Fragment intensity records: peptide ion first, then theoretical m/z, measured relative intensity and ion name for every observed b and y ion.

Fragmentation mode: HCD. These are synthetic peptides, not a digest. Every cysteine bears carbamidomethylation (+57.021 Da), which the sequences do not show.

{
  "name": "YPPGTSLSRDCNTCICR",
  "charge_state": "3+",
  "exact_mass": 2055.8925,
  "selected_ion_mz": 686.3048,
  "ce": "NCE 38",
  "peakList": [[175.119, 9, "y1"], [261.123, 7, "b2"], [335.150, 2, "y2"], [448.234, 2, "y3"], [608.264, 4, "y4"], [671.276, 3, "y10++"], [709.312, 3, "y5"], [727.818, 2, "y11++"], [771.335, 8, "y12++"], [821.858, 7, "y13++"], [823.355, 2, "y6"], [850.369, 27, "y14++"], [898.895, 100, "y15++"], [947.422, 2, "y16++"], [983.386, 8, "y7"], [1098.412, 4, "y8"]]
}

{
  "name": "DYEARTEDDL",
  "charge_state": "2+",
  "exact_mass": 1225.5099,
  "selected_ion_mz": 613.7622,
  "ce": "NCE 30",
  "peakList": [[132.102, 29, "y1"], [247.129, 25, "y2"], [279.098, 47, "b2"], [362.156, 3, "y3"], [408.140, 12, "b3"], [491.198, 3, "y4"], [635.278, 13, "b5"], [736.326, 3, "b6"], [748.347, 19, "y6"], [819.384, 64, "y7"], [865.369, 20, "b7"], [948.427, 100, "y8"], [980.396, 33, "b8"], [1095.422, 59, "b9"]]
}

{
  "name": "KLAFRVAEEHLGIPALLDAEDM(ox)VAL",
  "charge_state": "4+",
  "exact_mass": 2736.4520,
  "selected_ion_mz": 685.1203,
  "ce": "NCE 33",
  "peakList": [[132.102, 28, "y1"], [203.139, 37, "y2"], [302.207, 3, "y3"], [451.254, 11, "b12+++"], [488.949, 16, "b13+++"], [521.300, 4, "b14+++"], [544.979, 28, "b15+++"], [582.674, 18, "b16+++"], [591.325, 12, "b10++"], [620.368, 3, "b17+++"], [647.867, 13, "b11++"], [658.711, 53, "b18+++"], [676.378, 51, "b12++"], [682.390, 9, "b19+++"], [725.404, 4, "b20+++"], [732.920, 100, "b13++"], [763.746, 13, "b21+++"], [781.446, 6, "b14++"], [812.758, 3, "b22+++"], [816.965, 71, "b15++"], [873.507, 61, "b16++"], [915.541, 2, "b8"], [930.049, 16, "b17++"], [987.562, 18, "b18++"], [1023.081, 6, "b19++"], [1044.584, 1, "b9"], [1087.602, 4, "b20++"], [1145.115, 8, "b21++"], [1181.643, 1, "b10"], [1218.633, 2, "b22++"], [1464.832, 2, "b13"]]
}